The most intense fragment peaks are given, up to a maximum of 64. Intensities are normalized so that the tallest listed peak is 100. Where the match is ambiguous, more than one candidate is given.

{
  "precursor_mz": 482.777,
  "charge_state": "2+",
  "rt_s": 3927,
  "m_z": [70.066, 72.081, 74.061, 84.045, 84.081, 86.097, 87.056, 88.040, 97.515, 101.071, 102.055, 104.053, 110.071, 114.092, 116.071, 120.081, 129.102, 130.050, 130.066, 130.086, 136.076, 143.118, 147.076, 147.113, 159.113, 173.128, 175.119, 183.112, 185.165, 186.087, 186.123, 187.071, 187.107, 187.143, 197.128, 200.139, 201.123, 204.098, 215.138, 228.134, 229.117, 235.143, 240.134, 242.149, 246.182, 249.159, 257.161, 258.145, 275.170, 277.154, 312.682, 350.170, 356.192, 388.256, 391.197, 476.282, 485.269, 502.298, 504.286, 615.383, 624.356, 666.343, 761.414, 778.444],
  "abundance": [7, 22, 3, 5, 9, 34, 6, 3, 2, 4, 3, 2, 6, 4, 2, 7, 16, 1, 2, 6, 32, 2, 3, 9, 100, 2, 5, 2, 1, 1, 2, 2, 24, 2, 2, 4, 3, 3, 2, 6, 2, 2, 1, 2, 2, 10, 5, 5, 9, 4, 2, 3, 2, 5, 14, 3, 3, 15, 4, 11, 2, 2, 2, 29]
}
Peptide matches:
  SVYINIQK, 99%
Modifications: none
Chemical formula: C44H73N11O13
Share of listed intensity explained: 81%
Bond coverage: 6 of 7
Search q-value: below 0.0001
Precursor neutral mass: 963.539 Da
Order taken from the database: S1-V2
Assigned peaks: 147.113 (y1), 275.170 (y2), 388.256 (y3), 502.298 (y4), 615.383 (y5), 778.444 (y6), 187.107 (b2), 350.170 (b3), 129.102 (y1-H2O), 130.086 (y1-NH3), 257.161 (y2-H2O), 258.145 (y2-NH3), 485.269 (y4-NH3), 761.414 (y6-NH3), 159.113 (a2), 200.139 (internal-IN-CO), 228.134 (internal-IN), 242.149 (internal-IQ), 249.159 (internal-YI-CO), 277.154 (internal-YI), 356.192 (internal-NIQ), 391.197 (internal-YIN), 72.081 (imm(V)), 84.045 (imm(Q-NH3)), 84.081 (imm(K-NH3)), 86.097 (imm(L/I)), 87.056 (imm(N)), 101.071 (imm(Q)), 136.076 (imm(Y))

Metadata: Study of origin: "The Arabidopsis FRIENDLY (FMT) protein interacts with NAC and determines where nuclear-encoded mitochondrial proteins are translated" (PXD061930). The sample material stems from Arabidopsis thaliana. Experimental condition: material: seedlings; time: 8 days growth, 6 h biotin labelling; medium: liquid medium; extract: streptavidin-purified biotinylated proteins, on-bead trypsin digest. enzyme=trypsin. Instrument | Q Exactive Plus.